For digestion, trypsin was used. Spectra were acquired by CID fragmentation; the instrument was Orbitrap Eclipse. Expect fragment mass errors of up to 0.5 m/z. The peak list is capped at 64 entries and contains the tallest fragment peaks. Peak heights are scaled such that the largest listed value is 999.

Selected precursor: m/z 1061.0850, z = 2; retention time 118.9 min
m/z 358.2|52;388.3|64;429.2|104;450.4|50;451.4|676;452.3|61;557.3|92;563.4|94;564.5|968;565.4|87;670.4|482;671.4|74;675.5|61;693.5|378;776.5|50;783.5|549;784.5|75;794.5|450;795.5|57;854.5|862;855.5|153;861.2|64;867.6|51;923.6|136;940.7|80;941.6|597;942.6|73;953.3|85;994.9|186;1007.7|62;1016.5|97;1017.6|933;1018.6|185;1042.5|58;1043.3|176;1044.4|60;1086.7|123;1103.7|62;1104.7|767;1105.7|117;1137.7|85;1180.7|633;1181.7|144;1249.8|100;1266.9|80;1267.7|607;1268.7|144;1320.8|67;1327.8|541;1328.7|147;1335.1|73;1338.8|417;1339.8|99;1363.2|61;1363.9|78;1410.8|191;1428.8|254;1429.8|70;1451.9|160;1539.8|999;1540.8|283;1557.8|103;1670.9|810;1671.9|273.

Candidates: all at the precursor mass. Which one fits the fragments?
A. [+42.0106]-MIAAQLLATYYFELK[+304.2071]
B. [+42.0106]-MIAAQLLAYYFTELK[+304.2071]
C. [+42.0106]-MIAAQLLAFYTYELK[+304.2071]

B.

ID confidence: 0.99
Annotated peaks: y1 +K[+304.2071] at 451.4, y2 +L at 564.5, y3 +E at 693.5, y4 +T at 794.5, y5 +F at 941.6, y6 +Y at 1104.7, y7 +Y at 1267.7, y8 +A at 1338.8, y9 +L at 1451.9, b3 +[+42.0106]-MIA at 358.2, b4 +A at 429.2, b5 +Q at 557.3, b6 +L at 670.4, b7 +L at 783.5, b8 +A at 854.5, b9 +Y at 1017.6, b10 +Y at 1180.7, b11 +F at 1327.8, b12 +T at 1428.8, b13 +E at 1557.8, b14 +L at 1670.9, y3-H2O at 675.5, y4-H2O at 776.5, y5-H2O at 923.6, y6-H2O at 1086.7, y7-H2O at 1249.8, y8-H2O at 1320.8, b12-H2O at 1410.8, b13-H2O at 1539.8, y1+i at 452.3, y2+i at 565.4, b6+i at 671.4, b7+i at 784.5, y4+i at 795.5, b8+i at 855.5, y5+i at 942.6, b9+i at 1018.6, y6+i at 1105.7, b10+i at 1181.7, y7+i at 1268.7, b11+i at 1328.7, y8+i at 1339.8, b12+i at 1429.8, b14+i at 1671.9